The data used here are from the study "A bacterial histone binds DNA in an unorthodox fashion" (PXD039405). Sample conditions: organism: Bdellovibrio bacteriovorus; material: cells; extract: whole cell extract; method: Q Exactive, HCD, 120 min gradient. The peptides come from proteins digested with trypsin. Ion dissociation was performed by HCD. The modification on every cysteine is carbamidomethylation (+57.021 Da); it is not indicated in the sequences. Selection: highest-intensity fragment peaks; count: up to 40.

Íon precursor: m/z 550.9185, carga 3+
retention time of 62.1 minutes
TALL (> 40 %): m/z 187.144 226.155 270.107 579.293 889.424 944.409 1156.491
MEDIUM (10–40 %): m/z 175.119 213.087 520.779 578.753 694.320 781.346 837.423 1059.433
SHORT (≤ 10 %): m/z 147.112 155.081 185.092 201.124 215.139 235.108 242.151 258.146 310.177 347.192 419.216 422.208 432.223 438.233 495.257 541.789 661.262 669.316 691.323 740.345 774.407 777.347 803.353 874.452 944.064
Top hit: PGDPKPDYSDFQER
Estimated confidence: firm
Calculated monoisotopic mass: 1649.7322 Da | Precursor error: +0.9 ppm | Backbone bonds with an ion: 11 of 13 | Source protein: Outer membrane beta-barrel domain-containing protein (Bd0828, Q6MPM0) | Residues: 212-225 | Precursor neutral mass: 1649.734 Da | Stretches of unproven order: P4-K5, Q12-E13
Fragment matches: [(155.08, "b2"), (175.12, "y1"), (185.09, "internal DP-CO"), (213.09, "internal DP"), (226.16, "internal PK"), (270.11, "b3"), (432.22, "y3"), (438.23, "internal DPKP"), (495.26, "b5"), (578.75, "y9²⁺"), (579.29, "y4"), (691.32, "y11²⁺"), (694.32, "y5"), (777.35, "y13²⁺"), (781.35, "y6"), (944.41, "y7"), (1059.43, "y8"), (1156.49, "y9")]